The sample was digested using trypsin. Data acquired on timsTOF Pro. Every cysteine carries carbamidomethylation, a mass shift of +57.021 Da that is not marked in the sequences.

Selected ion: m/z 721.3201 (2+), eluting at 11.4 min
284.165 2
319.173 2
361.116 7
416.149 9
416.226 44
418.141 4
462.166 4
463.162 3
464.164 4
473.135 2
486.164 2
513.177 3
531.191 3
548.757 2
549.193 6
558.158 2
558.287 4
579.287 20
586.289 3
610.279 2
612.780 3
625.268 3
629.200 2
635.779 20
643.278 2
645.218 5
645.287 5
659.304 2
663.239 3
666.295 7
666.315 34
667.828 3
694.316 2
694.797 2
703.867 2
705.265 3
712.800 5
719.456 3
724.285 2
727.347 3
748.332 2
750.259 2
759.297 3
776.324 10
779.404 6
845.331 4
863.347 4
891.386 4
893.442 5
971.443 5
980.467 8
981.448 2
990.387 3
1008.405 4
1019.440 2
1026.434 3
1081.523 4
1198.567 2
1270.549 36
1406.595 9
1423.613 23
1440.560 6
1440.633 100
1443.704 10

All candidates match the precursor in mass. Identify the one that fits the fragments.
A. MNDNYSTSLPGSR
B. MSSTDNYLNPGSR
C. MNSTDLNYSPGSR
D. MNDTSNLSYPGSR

Answer: D
The matched b and y ions number 5 for A, 3 for B, 7 for C and 15 for D.

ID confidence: confident
Marked peaks: 319.173 (y3+), 361.116 (b3+), 416.226 (y4+), 462.166 (b4+), 531.191 (b5-H2O+), 549.193 (b5+), 579.287 (y5+), 645.218 (b6-H2O+), 663.239 (b6+), 666.315 (y6+), 712.800 (p-NH3++), 748.332 (a7+), 759.297 (b7-NH3+), 776.324 (b7+), 779.404 (y7+), 845.331 (b8-H2O+), 863.347 (b8+), 893.442 (y8+), 980.467 (y9+), 1008.405 (b9-H2O+), 1026.434 (b9+), 1081.523 (y10+)